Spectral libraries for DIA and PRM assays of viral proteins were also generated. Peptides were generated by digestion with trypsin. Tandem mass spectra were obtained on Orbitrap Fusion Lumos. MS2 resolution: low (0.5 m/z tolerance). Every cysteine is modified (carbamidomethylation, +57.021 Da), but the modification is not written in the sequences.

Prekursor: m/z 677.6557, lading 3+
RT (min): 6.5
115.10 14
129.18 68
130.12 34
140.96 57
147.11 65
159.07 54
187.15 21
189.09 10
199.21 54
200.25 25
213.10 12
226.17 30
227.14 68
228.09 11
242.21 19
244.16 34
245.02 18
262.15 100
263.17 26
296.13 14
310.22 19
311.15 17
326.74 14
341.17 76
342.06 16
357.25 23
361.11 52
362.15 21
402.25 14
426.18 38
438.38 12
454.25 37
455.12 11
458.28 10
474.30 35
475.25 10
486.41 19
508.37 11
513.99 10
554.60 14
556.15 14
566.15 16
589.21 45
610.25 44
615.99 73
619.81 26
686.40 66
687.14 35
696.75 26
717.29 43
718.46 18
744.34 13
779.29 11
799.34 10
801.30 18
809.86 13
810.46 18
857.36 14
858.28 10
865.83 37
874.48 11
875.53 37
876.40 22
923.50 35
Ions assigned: y1 = 147.11, y2 = 262.15, y3 = 361.11, y4 = 474.30, y6 = 717.29, y8 = 875.53, y8++ = 438.38, y13++ = 696.75, y15++ = 809.86, y16++ = 874.48, y17+++ = 615.99, b2 = 187.15, b15++ = 779.29, y1-H2O = 129.18, y8-H2O = 857.36, a2 = 159.07, y5 or y11++ = 589.21, y4 iso1 = 475.25, y6 iso1 = 718.46, y8 iso1 = 876.40
Putative peptide: ADPENIKSEGDGTQDIVDK (very high)
Modified residues: none | Elemental formula: C83H135N23O36 | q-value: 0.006 | Observed mass: 2029.945 Da | Order taken from the database: A1-D2, N5-I6, K7-D11, G12-T13, Q14-D15